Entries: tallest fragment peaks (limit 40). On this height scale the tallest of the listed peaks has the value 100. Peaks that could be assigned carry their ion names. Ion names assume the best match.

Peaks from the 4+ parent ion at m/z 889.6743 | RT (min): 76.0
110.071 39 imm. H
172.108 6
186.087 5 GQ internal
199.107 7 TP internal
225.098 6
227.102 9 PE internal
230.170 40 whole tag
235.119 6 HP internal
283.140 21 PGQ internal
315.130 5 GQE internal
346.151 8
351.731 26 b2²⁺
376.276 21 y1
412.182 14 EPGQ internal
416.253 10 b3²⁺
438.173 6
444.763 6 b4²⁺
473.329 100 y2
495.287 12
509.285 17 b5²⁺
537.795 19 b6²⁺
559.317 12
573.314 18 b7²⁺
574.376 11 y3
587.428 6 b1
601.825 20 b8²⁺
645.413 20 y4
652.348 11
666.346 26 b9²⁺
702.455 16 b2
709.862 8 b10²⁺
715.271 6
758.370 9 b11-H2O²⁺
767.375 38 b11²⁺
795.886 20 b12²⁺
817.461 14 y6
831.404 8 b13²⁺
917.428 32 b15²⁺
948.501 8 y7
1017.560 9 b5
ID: [TMT6plex]-K[TMT6plex]DEGEGAGESDGAGDHPEPGQEMGDATPK[TMT6plex]
Match probability: 99%
Elemental formula: C138[13C]12H234N37[15N]3O57S; Precursor mass error: +0.1 ppm; Precursor neutral mass: 3554.668 Da; Order taken from the database: G14-D15, H16-E22, G24-D25

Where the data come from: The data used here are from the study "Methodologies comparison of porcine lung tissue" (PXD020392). The sample under study is from Sus scrofa domesticus. Sample conditions: material: lung tissue; tmt mix: control and hydrogen sulfide inhalation lung samples; fraction: fraction 4. Proteolytic enzyme: trypsin. Acquisition details: instrument Orbitrap Fusion Lumos, fragmentation HCD.